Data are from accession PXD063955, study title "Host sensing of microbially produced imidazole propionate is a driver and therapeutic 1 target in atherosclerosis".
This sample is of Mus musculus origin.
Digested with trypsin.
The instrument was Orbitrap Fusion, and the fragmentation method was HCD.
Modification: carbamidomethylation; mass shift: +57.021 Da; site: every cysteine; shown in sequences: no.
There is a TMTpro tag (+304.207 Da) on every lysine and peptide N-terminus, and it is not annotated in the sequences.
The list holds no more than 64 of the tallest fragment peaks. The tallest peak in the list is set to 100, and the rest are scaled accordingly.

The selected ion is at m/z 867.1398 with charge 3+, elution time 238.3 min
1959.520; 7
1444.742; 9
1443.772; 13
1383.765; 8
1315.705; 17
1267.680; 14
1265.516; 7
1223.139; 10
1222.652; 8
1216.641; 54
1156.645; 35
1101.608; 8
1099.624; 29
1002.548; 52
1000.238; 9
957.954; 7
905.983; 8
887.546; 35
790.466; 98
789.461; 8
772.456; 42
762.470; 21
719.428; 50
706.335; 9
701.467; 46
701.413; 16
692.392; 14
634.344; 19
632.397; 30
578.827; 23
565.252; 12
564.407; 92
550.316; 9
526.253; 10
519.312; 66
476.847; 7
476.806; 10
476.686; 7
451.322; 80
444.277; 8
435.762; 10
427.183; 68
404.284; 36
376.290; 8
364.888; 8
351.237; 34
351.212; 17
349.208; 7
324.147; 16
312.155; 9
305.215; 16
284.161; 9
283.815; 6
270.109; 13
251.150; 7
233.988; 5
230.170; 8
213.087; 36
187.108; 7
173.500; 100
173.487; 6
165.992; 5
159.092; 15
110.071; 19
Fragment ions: Imm-H = 110.071 | Imm-W = 159.092 | internal PD = 213.087 | internal HL = 251.150 | internal GPD = 270.109 | tag ion = 305.215 | internal PDV = 312.155 | internal WH = 324.147 | y3++ = 351.237 | a1 = 376.290 | b1 = 404.284 | internal PDVD = 427.183 | y4-NH3++ = 435.762 | y4++ = 444.277 | y1 = 451.322 | b2 = 519.312 | internal PDVDV = 526.253 | y6++ = 550.316 | y2 = 564.407 | y7++ = 578.827 | b3 = 632.397 | y8-NH3++ = 634.344 | y9++ = 692.392 | b4-H2O = 701.413 | y3 = 701.467 | b4 = 719.428 | a5 = 762.470 | b5-H2O = 772.456 | b5 = 790.466 | y4 = 887.546 | b7 = 1002.548 | y6 = 1099.624 | b8 = 1101.608 | y7 = 1156.645 | b9 = 1216.641 | y8-NH3 = 1267.680 | b10 = 1315.705 | y9 = 1383.765 | b11 = 1443.772
Peptide matches: {"VDISAPDVDVQGPDWHLK": 0.99}
Molecular formula: C105[13C]14H185N25[15N]4O35
Precursor mass error: +1.4 ppm
Explained intensity: 80%
Backbone bonds with an ion: 15 of 17
Protein match: AHNAK nucleoprotein (Ahnak, E9Q616)
Location: 1235-1252
Stretches of unproven order: P6-D7, P13-D14